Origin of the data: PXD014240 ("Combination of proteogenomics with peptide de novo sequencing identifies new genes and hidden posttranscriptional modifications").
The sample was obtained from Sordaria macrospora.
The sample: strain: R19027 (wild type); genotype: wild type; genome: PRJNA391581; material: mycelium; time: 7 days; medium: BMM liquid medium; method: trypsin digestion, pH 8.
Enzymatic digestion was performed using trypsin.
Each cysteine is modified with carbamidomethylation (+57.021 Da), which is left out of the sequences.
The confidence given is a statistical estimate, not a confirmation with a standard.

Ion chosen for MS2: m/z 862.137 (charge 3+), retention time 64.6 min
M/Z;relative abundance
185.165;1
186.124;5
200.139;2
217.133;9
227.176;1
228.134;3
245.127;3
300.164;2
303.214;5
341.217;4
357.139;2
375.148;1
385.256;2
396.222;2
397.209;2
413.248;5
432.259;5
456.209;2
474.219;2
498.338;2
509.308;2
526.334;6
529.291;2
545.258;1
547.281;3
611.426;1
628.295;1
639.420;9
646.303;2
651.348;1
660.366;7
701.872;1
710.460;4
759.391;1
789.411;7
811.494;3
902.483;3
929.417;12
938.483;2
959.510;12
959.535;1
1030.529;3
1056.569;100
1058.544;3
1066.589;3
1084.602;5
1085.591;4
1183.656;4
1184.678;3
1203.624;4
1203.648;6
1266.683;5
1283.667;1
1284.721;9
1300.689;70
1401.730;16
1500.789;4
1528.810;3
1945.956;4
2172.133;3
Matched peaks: b2 (186.124); internal-NI-CO (200.139); internal-PF-CO (217.133); internal-IL (227.176); internal-NI (228.134); internal-PF (245.127); b3 (300.164); y2 (303.214); internal-NIL (341.217); internal-TGSE (375.148); a4 (385.256); b4-NH3 (396.222); internal-PGLE (397.209); b4 (413.248); y3 (432.259); a5 (498.338); b5-NH3 (509.308); b5 (526.334); y4 (547.281); a6 (611.426); b6 (639.420); y5 (660.366); b7 (710.460); y6 (789.411); b8 (811.494); y7 (902.483); y8 (959.510); y9 (1056.569); b11-H2O (1066.589); b11 (1084.602); b12 (1183.656); y10 (1203.648); b13-H2O (1266.683); y11-NH3 (1283.667); b13 (1284.721); y11 (1300.689); y12 (1401.730); y13 (1500.789); b15 (1528.810); y18 (1945.956); y20 (2172.133)
Proposed peptide: GKNILIATGSEVTPFPGLEIDEKR
Certainty: confident
Mods: none | Formula: C115H190N30O37 | Theoretical neutral mass: 2583.3908 Da | Share of listed intensity explained: 87%